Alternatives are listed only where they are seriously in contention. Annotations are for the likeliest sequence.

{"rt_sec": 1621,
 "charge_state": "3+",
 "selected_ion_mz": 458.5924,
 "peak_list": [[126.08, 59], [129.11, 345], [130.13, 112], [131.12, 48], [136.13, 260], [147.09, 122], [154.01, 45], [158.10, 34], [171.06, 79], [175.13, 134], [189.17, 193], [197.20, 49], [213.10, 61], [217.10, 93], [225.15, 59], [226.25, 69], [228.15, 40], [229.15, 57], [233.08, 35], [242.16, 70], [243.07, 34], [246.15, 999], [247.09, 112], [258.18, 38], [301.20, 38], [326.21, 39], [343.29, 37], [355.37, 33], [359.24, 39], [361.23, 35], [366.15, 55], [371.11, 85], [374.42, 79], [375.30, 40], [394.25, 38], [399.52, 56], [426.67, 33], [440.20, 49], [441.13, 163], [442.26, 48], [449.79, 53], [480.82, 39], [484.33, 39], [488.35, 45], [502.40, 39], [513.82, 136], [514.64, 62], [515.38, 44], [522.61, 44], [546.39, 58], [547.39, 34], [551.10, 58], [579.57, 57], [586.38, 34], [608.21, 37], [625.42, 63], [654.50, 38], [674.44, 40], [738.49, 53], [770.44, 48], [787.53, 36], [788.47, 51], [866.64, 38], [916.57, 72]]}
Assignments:
- 129.11: y1-H2O
- 147.09: y1
- 189.17: a2
- 217.10: b2
- 246.15: y2
- 515.38: y9²⁺
- 586.38: b5
- 788.47: y7
- 916.57: y8
Candidate: ESKIQQLAETVK (prob. 0.90); or SEIQELKGDVKK (prob. 0.05)
More than one sequence is compatible with the scan.
Mods: none
Elemental formula: C59H104N16O21
Theoretical neutral mass: 1372.7562 Da
Precursor error: -0.6 ppm
Matched intensity: 37%
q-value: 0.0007
Species: Mus musculus
Precursor neutral mass: 1372.755 Da
Residues whose order the peaks leave open: E1-S2, Q6-T10

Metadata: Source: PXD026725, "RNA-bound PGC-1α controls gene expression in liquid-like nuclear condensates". This sample is of Mus musculus origin. The study asks how the C-terminal domain of the transcriptional coactivator PGC-1α binds RNA and assembles protein complexes in muscle cells. Recombinant His-tagged PGC-1α CTD was used to pull down interacting proteins from C2C12 myotube nuclear extracts, with or without RNase treatment, against no-bait controls; TMT proteomics was also performed. The digesting enzyme was trypsin. Expect fragment mass errors of up to 0.5 m/z.